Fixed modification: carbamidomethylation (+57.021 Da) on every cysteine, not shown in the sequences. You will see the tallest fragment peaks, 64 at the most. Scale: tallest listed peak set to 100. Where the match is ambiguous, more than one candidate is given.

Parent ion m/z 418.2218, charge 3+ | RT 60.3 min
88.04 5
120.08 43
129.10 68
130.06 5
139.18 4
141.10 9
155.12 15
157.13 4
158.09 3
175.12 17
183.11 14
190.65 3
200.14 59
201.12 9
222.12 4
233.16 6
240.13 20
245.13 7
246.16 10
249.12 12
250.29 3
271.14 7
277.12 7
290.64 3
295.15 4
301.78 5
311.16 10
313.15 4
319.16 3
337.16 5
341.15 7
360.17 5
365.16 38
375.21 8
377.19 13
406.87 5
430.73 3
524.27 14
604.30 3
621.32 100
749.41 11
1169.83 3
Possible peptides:
1. NIFEKPFMAR (firm, 99%)
Modifications: none; Elemental formula: C58H89N15O14S; Cleavages seen: 7 of 9; Protein match: Lactadherin (Mfge8, P21956); Protein positions: 432-441; Measured neutral mass: 1251.644 Da; Order taken from the database: N1-F3
Assignments:
120.08	Imm-F
158.09	y1-NH3
175.12	y1
200.14	a2
245.13	PF internal
246.16	y2
249.12	FE-CO internal
277.12	FE internal
311.16	y5 2+
360.17	y3-NH3
375.21	b3
377.19	y3
430.73	y7-H2O 2+
524.27	y4
604.30	y5-NH3
621.32	y5
749.41	y6

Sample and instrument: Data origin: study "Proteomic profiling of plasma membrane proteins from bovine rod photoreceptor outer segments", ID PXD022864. Species in the dataset: Bos taurus and Mus musculus. Recorded for this sample: material: retina serial section; section number: 1. Peptides were generated by digestion with trypsin. Measured on Q Exactive HF (HCD).